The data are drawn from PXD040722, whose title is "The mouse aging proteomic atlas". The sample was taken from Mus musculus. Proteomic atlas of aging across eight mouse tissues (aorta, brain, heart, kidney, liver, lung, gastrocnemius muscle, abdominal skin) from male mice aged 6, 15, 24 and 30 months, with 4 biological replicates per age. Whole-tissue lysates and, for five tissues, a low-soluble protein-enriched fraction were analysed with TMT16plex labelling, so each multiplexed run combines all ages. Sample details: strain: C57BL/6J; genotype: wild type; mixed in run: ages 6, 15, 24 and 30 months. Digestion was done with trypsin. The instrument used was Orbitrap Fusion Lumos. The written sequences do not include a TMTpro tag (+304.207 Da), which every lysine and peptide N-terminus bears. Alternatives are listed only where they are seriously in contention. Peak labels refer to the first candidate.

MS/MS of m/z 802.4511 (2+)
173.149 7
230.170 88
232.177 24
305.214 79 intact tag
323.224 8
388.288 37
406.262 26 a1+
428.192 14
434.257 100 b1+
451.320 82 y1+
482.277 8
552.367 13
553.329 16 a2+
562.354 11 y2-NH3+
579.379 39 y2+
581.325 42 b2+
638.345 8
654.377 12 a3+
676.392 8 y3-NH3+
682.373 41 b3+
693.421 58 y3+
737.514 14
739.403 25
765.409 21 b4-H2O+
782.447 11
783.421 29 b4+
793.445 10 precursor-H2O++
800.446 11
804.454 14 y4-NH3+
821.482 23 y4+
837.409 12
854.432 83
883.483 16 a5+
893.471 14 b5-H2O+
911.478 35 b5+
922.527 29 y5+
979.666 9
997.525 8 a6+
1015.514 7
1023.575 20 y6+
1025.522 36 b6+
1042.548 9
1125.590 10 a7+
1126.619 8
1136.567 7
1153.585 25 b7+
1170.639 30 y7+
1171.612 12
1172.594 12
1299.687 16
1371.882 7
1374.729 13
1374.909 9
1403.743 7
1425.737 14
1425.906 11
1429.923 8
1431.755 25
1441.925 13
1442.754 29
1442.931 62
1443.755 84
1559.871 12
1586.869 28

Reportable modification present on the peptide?
No, nothing to report.

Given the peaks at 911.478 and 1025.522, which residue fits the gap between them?
Gap: 114.044 | Match: asparagine (N) | Residue mass: 114.043

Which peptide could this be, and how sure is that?
EFTTQNQK
Reliability: 0.99

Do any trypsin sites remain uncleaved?
No, none.

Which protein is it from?
LIM domain and actin-binding protein 1 (Lima1, Q9ERG0), residues 712 to 719.

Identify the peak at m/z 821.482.
The signal at m/z 821.482 corresponds to y4+, namely the last 4 residues (QNQK), charge 1+.

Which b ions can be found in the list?
b1, b2, b3, b4, b5, b6 and b7.